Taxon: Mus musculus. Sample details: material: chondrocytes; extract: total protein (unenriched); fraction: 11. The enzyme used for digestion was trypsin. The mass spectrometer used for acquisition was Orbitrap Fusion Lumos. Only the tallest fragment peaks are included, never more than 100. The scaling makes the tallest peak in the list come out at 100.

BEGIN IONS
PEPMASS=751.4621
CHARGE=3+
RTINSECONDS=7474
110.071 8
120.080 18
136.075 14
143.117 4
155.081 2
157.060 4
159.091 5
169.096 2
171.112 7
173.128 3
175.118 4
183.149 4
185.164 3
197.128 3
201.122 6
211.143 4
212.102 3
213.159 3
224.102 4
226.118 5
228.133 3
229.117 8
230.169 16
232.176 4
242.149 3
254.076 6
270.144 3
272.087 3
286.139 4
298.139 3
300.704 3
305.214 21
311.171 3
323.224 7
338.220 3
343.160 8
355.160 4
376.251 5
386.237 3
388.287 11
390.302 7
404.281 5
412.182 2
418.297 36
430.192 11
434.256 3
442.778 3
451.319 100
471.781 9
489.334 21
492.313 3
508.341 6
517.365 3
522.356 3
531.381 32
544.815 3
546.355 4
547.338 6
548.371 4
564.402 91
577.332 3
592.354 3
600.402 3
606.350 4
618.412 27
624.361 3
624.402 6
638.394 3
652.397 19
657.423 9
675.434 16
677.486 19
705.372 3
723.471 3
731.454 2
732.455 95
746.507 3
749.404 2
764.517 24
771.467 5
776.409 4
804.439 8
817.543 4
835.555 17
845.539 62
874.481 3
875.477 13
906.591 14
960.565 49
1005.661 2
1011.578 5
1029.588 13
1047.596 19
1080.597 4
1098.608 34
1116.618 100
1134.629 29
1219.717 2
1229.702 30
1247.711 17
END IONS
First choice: [TMTpro]-LLSGGLDSSLVAASLLK[TMTpro] (0.99)
Formula: C89[13C]14H180N20[15N]4O30
Theoretical neutral mass: 2251.3648 Da
Error: -0.2 ppm
Matched intensity: 71%
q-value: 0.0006
Species: Mus musculus
Termini: one end was not made by the enzyme
Residues the ladder does not order: none
Fragment annotation: 451.319 -> y1; 564.402 -> y2; 677.486 -> y3; 764.517 -> y4; 835.555 -> y5; 906.591 -> y6; 1005.661 -> y7; 418.297 -> b1; 531.381 -> b2; 618.412 -> b3; 675.434 -> b4; 732.455 -> b5; 845.539 -> b6; 960.565 -> b7; 1047.596 -> b8; 1134.629 -> b9; 1247.711 -> b10; 746.507 -> y4-H2O; 817.543 -> y5-H2O; 638.394 -> y10-NH3++; 600.402 -> b3-H2O; 657.423 -> b4-H2O; 1029.588 -> b8-H2O; 1116.618 -> b9-H2O; 1229.702 -> b10-H2O; 390.302 -> a1; 1219.717 -> a10; 143.117 -> int. GL-CO; 171.112 -> int. GL; 173.128 -> int. LS-CO; 185.164 -> int. LV-CO; 201.122 -> int. LS; 213.159 -> int. LV; 228.133 -> int. GGL; 229.117 -> int. LD; 242.149 -> int. VAA; 286.139 -> int. GLD; 343.160 -> int. GGLD; 305.214 -> intact tag